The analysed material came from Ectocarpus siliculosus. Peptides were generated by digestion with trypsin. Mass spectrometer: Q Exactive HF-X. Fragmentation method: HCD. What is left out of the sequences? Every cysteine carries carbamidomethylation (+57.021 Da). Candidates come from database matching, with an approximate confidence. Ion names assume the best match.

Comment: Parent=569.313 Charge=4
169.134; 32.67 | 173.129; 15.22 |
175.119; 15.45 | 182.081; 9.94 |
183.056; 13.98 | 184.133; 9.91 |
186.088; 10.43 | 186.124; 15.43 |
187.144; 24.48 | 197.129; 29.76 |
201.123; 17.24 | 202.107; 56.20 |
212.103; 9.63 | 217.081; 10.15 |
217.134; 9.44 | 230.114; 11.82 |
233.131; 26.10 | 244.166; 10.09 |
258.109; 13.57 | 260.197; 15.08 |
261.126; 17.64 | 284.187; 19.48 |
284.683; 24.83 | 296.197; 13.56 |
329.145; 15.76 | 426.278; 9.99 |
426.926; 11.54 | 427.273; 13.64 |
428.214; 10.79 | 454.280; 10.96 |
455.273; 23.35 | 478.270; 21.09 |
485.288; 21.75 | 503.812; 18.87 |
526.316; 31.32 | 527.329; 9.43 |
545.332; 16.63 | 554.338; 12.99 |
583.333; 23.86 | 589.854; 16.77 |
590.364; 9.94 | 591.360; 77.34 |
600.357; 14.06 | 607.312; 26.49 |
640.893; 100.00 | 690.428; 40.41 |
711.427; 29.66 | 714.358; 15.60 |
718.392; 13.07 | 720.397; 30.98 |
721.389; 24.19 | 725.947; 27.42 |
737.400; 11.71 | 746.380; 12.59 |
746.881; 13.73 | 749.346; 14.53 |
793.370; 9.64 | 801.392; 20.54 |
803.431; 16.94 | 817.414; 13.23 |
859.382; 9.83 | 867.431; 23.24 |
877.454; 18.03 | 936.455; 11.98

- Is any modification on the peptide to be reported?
  The answer is yes: oxidation on M15.

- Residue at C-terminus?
  Lysine [K].

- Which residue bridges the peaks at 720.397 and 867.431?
  Here the gap is 147.034, a match for methionine (M) with oxidation with its residue mass of 147.035.

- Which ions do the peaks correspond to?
  260.20 is y2+, 478.27 is y4+, 607.31 is y5+, 720.40 is y6+, 867.43 is y7+, 455.27 is b4+, 526.32 is b5+, 583.33 is b6+, 711.43 is b7+, 454.28 is b9++, 503.81 is b10++, 554.34 is b11++, 589.85 is b12++, 803.43 is y7-CH4SO+, 545.33 is b11-H2O++, 296.20 is int. PVV

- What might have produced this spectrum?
  RANIAGKPVVTATQM[Oxidation]LESMIK - 99%

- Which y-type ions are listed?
  y2, y4, y5, y6 and y7.

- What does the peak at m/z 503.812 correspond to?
  The peak at m/z 503.812 comes from b10++, that is, the first 10 residues (RANIAGKPVV), charge 2+.

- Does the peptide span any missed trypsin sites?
  n = 1; after R1.